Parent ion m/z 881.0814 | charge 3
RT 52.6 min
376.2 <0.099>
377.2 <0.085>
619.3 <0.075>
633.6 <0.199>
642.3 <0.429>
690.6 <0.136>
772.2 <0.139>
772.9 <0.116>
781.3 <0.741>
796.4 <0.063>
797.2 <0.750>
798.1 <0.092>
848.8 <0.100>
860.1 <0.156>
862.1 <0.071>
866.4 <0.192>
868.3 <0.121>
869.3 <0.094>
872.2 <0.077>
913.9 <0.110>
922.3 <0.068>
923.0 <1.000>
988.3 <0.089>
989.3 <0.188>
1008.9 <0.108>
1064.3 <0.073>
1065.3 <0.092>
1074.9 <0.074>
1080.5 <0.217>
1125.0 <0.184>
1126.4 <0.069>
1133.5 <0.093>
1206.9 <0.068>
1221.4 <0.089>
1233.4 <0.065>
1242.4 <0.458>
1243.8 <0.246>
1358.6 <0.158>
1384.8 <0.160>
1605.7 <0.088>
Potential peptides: no peptide assigned

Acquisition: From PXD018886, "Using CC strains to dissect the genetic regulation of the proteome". Sample species: Mus musculus. The sample: material: liver; strain: Collaborative Cross inbred strains (mixed); mixed: 10 Collaborative Cross mice of both sexes plus pooled reference channel. Peptides were produced with trypsin as the protease. Recorded with CID fragmentation (instrument: Orbitrap Fusion Lumos). Low-resolution MS/MS; allow 0.5 m/z on fragment masses.